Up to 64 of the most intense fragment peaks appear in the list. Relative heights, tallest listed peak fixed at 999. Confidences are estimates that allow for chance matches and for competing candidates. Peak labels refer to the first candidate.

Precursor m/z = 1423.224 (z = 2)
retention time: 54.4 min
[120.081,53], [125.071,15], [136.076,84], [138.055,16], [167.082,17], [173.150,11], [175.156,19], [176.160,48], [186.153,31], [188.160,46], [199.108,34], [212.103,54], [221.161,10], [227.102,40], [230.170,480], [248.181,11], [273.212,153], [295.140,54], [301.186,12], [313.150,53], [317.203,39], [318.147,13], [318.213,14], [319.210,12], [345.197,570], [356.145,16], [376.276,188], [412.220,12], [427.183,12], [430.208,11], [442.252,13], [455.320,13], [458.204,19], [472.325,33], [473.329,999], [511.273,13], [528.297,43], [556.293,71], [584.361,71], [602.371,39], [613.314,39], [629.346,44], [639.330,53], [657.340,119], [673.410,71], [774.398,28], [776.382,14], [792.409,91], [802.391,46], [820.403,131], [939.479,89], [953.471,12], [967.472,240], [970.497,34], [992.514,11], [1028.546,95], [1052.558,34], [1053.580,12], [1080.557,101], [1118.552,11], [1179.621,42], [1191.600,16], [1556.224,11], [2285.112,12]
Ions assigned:
y(2): 473.329
b(1): 345.197
intact tag: 230.170
b(6): 967.472
y(1): 376.276
b(5): 820.403
b(4): 657.340
b(7): 1080.557
y(7): 1028.546
a(5): 792.409
a(6): 939.479
Y immonium: 136.076
y(3)-18: 584.361
b(3): 556.293
y(4): 673.410
PNT-18 internal: 295.140
PN internal: 212.103
PNT internal: 313.150
b(4)-18: 639.330
F immonium: 120.081
b(5)-18: 802.391
a(4): 629.346
a(3): 528.297
b(8): 1179.621
PE internal: 227.102
y(3): 602.371
a(1): 317.203
a(7): 1052.558
PE-28 internal: 199.108
y(8): 1191.600
PEE internal: 356.145
y(2)-18: 455.320
b(2): 442.252
AM(+15.99)V internal: 318.147
PEEA internal: 427.183
Interpretation: (+229.16)-DPNTYFIVGTAM(+15.99)VYPEEAEPK(+229.16) - 99%
Mods: a TMT 6/10/11-plex tag on the N-terminus, oxidation on M12 and a TMT 6/10/11-plex tag on K21; Chemical formula: C124[13C]8H199N25[15N]2O40S; Share of listed intensity explained: 86%; Bonds covered: 14 of 20; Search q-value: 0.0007; From protein: DNA damage-binding protein 1 (Ddb1, Q3U1J4); Location: 824-844; Residues whose order the peaks leave open: G9-V13, P15-E17

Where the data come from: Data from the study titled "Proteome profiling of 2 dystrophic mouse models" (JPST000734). The sample originates from Mus musculus. Sample details: strain: C57BL/6 background; material: tibialis anterior muscle; health: mixed: healthy and Duchenne muscular dystrophy models; time: 80 weeks of age; multiplexed genotypes: wild type, mdx, mdx52 (3 mice each); fraction: IEF fraction 14. Proteins were subjected to digestion with trypsin. Run on Q Exactive, fragmented with HCD.